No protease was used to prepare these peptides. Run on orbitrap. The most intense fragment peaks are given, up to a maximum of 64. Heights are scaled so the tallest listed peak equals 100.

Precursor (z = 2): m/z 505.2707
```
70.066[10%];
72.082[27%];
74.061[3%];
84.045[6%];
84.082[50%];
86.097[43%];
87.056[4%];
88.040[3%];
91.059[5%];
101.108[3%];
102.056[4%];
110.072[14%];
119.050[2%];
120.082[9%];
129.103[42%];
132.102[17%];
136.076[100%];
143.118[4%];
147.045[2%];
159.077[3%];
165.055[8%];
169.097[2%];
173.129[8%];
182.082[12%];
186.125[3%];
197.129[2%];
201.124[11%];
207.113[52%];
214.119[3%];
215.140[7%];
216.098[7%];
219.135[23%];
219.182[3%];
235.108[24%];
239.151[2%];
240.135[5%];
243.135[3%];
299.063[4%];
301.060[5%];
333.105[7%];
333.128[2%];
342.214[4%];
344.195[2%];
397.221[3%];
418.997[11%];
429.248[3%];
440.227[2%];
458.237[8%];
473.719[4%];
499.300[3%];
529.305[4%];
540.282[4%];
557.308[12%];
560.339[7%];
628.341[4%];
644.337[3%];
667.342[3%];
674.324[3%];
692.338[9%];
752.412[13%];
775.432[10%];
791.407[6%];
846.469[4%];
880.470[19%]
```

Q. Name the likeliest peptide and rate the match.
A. YASQKNVSL (prob. 99%)

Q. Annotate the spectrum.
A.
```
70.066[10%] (unassigned);
72.082[27%] (imm V);
74.061[3%] (unassigned);
84.045[6%] (imm Q-NH3);
84.082[50%] (imm K-NH3);
86.097[43%] (imm L/I);
87.056[4%] (imm N);
88.040[3%] (unassigned);
91.059[5%] (unassigned);
101.108[3%] (imm K);
102.056[4%] (unassigned);
110.072[14%] (unassigned);
119.050[2%] (unassigned);
120.082[9%] (unassigned);
129.103[42%] (unassigned);
132.102[17%] (y1+);
136.076[100%] (imm Y);
143.118[4%] (unassigned);
147.045[2%] (unassigned);
159.077[3%] (internal AS);
165.055[8%] (unassigned);
169.097[2%] (unassigned);
173.129[8%] (unassigned);
182.082[12%] (unassigned);
186.125[3%] (internal NV-CO);
197.129[2%] (unassigned);
201.124[11%] (y2-H2O+);
207.113[52%] (a2+);
214.119[3%] (internal NV);
215.140[7%] (unassigned);
216.098[7%] (internal SQ);
219.135[23%] (y2+);
219.182[3%] (unassigned);
235.108[24%] (b2+);
239.151[2%] (unassigned);
240.135[5%] (unassigned);
243.135[3%] (unassigned);
299.063[4%] (unassigned);
301.060[5%] (unassigned);
333.105[7%] (unassigned);
333.128[2%] (unassigned);
342.214[4%] (internal KNV);
344.195[2%] (internal SQK);
397.221[3%] (unassigned);
418.997[11%] (unassigned);
429.248[3%] (internal KNVS);
440.227[2%] (unassigned);
458.237[8%] (internal SQKN);
473.719[4%] (unassigned);
499.300[3%] (unassigned);
529.305[4%] (unassigned);
540.282[4%] (unassigned);
557.308[12%] (unassigned);
560.339[7%] (y5+);
628.341[4%] (unassigned);
644.337[3%] (unassigned);
667.342[3%] (unassigned);
674.324[3%] (b6-H2O+);
692.338[9%] (b6+);
752.412[13%] (unassigned);
775.432[10%] (y7+);
791.407[6%] (b7+);
846.469[4%] (y8+);
880.470[19%] (unassigned)
```

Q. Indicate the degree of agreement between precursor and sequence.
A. The calculated value is m/z 505.2693, and the resulting error is +2.8 ppm.

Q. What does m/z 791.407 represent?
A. m/z 791.407 is due to b7+, that is, the first 7 residues (YASQKNV), charge 1+.

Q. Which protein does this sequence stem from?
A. PiggyBac transposable element-derived protein 1 (PGBD1, Q96JS3), residues 442 to 450.